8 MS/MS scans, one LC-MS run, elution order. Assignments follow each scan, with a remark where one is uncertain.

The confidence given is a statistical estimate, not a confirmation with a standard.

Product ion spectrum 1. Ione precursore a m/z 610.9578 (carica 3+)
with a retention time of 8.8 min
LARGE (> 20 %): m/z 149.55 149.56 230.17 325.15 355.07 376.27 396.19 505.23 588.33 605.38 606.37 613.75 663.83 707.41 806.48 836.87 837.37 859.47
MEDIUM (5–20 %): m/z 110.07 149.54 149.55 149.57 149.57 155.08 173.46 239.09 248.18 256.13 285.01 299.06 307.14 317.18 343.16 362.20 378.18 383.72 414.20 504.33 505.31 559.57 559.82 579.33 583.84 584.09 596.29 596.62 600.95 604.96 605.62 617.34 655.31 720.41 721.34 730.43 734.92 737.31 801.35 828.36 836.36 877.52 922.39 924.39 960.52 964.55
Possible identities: unassigned

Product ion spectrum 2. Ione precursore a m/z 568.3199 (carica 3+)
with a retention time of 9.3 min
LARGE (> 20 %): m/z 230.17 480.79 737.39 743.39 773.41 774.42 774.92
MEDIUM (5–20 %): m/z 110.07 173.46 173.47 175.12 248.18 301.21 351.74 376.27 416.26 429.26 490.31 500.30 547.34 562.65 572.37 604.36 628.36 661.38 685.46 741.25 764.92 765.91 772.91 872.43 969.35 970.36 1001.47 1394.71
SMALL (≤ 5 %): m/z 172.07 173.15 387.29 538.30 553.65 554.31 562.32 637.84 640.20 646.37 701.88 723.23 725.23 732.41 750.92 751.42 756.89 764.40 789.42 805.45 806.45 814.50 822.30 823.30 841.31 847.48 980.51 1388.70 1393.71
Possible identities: not identified

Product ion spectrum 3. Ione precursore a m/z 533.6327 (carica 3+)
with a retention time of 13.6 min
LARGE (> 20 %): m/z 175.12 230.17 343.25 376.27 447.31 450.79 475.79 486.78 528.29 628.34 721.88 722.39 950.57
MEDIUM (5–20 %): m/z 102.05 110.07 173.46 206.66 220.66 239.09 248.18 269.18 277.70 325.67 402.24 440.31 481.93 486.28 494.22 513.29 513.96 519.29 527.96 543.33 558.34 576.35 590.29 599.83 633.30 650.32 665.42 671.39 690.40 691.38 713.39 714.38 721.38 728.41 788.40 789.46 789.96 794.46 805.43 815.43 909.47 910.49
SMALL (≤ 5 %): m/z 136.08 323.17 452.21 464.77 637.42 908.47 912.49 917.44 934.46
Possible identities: {"(+229.16)-LPPQENN(+0.98)EAK(+229.16)": "55%", "(+229.16)-LPPQEN(+0.98)NEAK(+229.16)": "40%"}
The peaks do not settle the modification site.
Organism: Chaetomium thermophilum
Fragment ions, assuming the first: 376.27: y1, 447.31: y2, 576.35: y3, 691.38: y4, 805.43: y5, 934.46: y6, 343.25: b1, 440.31: b2, 665.42: b4, 794.46: b5, 558.34: y3-H2O, 788.40: y5-NH3, 917.44: y6-NH3, 637.42: a4, 323.17: internal-PPQ, 452.21: internal-PPQE, 102.05: Imm-E, 230.17: tag ion

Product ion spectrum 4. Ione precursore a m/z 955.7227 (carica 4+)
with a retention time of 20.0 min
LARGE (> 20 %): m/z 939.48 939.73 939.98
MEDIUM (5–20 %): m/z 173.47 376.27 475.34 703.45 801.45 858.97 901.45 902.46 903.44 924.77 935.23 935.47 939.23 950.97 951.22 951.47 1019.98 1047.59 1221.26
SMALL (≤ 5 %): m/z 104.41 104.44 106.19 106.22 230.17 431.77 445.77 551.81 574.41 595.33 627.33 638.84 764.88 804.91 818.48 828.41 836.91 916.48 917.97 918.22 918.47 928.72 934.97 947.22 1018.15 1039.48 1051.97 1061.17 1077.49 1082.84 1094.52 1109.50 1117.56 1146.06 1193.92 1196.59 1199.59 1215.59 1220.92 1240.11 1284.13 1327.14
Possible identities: {"(+229.16)-SK(+229.16)SEM(+15.99)ESSSTGSWEDDRLGIDTQDEVVK(+229.16) at M+1": "99%"}
PTMs: a TMT 6/10/11-plex tag on the N-terminus, a TMT 6/10/11-plex tag on K2, oxidation on M5 and a TMT 6/10/11-plex tag on K28
Chemical formula: C151[13C]12H263N38[15N]3O61S
Calculated monoisotopic mass: 3817.8772 Da
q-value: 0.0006
Organism: Chaetomium thermophilum
Residues the ladder does not order: S1-E4, M5-E6, W13-E14, R17-D21, T22-Q23
Fragment ions: 376.27: y1, 475.34: y2, 574.41: y3, 703.45: y4, 818.48: y5, 1047.59: y7, 801.45: y12++, 858.97: y13++, 916.48: y14++, 1117.56: y17++, 1146.06: y18++, 1196.59: y19++, 1240.11: y20++, 1327.14: y22++, 445.77: b4++, 627.33: b7++, 764.88: b10++, 836.91: b12++, 1051.97: b15++, 1109.50: b16++, 924.77: b21+++, 1039.48: b24+++, 939.48: precursor-CH4SO++++, 950.97: precursor-H2O++++, 951.22: precursor-NH3++++, 230.17: tag ion, 939.73: precursor-CH4SO++++ isotope, 939.98: precursor-CH4SO++++ 2nd isotope, 951.47: precursor-NH3++++ isotope

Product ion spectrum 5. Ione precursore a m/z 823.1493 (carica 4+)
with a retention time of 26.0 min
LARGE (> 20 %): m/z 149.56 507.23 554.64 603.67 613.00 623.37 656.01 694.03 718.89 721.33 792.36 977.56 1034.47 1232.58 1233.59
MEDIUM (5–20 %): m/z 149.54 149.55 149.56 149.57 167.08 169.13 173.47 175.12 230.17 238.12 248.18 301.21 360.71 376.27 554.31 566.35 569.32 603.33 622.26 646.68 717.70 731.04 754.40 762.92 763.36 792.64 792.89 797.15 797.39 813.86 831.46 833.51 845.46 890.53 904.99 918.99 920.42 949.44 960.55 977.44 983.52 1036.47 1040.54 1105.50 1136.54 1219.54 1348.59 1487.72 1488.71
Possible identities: {"(+229.16)-LRILYEC(+57.02)APMAM(+15.99)VFENAGGQAVDSNMR at M+1": "45%", "(+229.16)-LRILYEC(+57.02)APM(+15.99)AMVFENAGGQAVDSNMR at M+1": "45%"}
The peaks do not settle the modification site.
Organism: Chaetomium thermophilum
Fragment ions, assuming the first: 175.12: y1, 507.23: y4, 622.26: y5, 721.33: y6, 792.36: y7, 920.42: y8, 977.44: y9, 1034.47: y10, 1105.50: y11, 1219.54: y12, 1348.59: y13, 230.17: tag ion

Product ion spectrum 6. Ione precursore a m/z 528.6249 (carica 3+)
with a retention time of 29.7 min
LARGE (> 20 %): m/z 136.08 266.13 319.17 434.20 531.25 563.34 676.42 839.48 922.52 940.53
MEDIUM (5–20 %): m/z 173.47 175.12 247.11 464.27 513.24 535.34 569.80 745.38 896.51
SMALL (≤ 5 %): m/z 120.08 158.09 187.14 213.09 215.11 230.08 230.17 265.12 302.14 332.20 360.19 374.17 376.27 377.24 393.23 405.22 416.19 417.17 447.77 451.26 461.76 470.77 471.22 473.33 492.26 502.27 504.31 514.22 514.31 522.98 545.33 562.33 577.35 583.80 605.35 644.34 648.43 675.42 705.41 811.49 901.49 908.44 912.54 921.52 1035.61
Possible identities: {"(+229.16)-FSVLYTIPN(+0.98)SGR": "99%"}
PTMs: a TMT 6/10/11-plex tag on the N-terminus and deamidation on N9
Chemical formula: C70[13C]4H115N16[15N]O21
Calculated monoisotopic mass: 1582.8558 Da
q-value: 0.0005
Organism: Chaetomium thermophilum
Residues the ladder does not order: S10-G11
Fragment ions: 175.12: y1, 319.17: y3, 434.20: y4, 531.25: y5, 266.13: y5++, 644.34: y6, 745.38: y7, 908.44: y8, 377.24: b1, 464.27: b2, 563.34: b3, 676.42: b4, 839.48: b5, 940.53: b6, 158.09: y1-NH3, 215.11: y2-NH3, 302.14: y3-NH3, 416.19: y4-H2O, 417.17: y4-NH3, 513.24: y5-H2O, 514.22: y5-NH3, 502.27: y9-H2O++, 545.33: b3-H2O, 922.52: b6-H2O, 1035.61: b7-H2O, 535.34: a3, 648.43: a4, 811.49: a5, 912.54: a6, 213.09: internal-PN(+0.98), 247.11: internal-YT-H2O, 265.12: internal-YT, 120.08: Imm-F, 136.08: Imm-Y, 230.17: tag ion

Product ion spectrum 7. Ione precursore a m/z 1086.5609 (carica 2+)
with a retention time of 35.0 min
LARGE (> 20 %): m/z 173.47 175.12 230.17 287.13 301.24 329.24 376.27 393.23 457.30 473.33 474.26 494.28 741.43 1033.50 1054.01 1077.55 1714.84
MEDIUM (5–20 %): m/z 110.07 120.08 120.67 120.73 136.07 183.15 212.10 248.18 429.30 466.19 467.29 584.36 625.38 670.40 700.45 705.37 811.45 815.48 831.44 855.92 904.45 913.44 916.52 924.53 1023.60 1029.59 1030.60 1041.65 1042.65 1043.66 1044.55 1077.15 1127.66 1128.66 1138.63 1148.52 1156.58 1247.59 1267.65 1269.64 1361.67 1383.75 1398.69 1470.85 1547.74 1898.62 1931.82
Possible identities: {"(+229.16)-VQPAGEIVDEMVAEAVER at M+1": "99%"}
PTMs: a TMT 6/10/11-plex tag on the N-terminus
Chemical formula: C90[13C]4H156N23[15N]O32S
Calculated monoisotopic mass: 2170.1143 Da
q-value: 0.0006
Organism: Chaetomium thermophilum
Residues the ladder does not order: P3-A4, G5-E6, V12-E14, A15-E17
Fragment ions: 175.12: y1, 474.26: y4, 904.45: y8, 1033.50: y9, 1148.52: y10, 1247.59: y11, 1714.84: y16, 329.24: b1, 457.30: b2, 625.38: b4, 811.45: b6, 924.53: b7, 1023.60: b8, 1138.63: b9, 1267.65: b10, 1398.69: b11, 287.13: y2-NH3, 913.44: y17-NH3++, 301.24: a1, 429.30: a2, 1077.55: precursor-NH3++, 230.17: tag ion

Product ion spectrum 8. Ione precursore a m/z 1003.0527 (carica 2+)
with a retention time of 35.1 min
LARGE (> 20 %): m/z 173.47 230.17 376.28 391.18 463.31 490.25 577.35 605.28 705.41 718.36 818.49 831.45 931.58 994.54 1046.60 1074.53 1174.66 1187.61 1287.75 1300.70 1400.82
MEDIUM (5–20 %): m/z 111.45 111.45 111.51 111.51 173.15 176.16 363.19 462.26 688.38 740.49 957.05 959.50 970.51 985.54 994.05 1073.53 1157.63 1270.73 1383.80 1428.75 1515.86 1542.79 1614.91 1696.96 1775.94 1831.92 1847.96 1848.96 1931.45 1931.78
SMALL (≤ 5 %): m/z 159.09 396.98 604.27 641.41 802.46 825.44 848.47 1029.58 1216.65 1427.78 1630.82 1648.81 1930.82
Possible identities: unassigned

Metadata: Sample source (organism): Thermochaetoides thermophila. Digestion was done with trypsin. Acquired on Q Exactive Plus with HCD.